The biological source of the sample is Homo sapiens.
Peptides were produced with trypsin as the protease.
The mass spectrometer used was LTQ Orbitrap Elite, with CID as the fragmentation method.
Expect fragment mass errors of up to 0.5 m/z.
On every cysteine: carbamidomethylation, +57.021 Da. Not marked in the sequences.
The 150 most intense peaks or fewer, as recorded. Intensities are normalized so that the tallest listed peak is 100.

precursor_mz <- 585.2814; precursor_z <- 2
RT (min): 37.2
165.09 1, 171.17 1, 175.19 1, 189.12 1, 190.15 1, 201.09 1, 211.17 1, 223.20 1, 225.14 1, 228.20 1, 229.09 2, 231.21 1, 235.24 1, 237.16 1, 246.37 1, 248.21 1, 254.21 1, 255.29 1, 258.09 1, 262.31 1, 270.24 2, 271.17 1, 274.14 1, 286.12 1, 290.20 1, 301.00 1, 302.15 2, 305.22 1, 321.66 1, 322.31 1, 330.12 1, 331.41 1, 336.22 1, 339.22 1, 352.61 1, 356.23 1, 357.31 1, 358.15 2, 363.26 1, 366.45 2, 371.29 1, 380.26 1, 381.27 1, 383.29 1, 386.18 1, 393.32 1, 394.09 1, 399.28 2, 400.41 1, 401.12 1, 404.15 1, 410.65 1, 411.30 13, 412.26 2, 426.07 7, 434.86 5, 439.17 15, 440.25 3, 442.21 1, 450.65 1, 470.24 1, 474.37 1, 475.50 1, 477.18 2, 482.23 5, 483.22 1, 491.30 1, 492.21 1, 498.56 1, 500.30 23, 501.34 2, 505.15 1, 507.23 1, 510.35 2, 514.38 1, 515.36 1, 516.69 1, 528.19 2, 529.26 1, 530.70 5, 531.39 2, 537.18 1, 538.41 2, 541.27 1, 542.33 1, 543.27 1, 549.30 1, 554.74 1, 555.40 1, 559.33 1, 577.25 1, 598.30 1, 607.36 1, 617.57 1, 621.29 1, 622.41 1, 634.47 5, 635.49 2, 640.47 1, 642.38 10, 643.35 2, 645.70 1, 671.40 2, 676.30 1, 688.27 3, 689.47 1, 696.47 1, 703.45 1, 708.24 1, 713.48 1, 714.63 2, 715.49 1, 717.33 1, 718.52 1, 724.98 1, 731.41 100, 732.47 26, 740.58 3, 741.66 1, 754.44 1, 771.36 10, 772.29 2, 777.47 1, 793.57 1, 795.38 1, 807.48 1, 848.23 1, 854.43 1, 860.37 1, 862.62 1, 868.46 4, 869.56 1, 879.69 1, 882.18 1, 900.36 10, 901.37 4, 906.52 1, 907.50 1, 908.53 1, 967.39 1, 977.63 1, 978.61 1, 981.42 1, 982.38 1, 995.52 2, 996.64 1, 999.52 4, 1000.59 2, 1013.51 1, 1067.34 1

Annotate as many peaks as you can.
y5	634.47
y6 +P	731.41
y7 +H	868.46
y7++	434.86
b2 +[+27.9949]-CL	302.15
b3 +H	439.17
b8	995.52
a3	411.30
b3 isotope	440.25
y5 isotope	635.49
y6 isotope	732.47
y7 isotope	869.56
b8 isotope	996.64

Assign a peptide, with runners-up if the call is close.
  [+27.9949]-CLHPCVISR (0.90)

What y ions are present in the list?
y5, y6 and y7.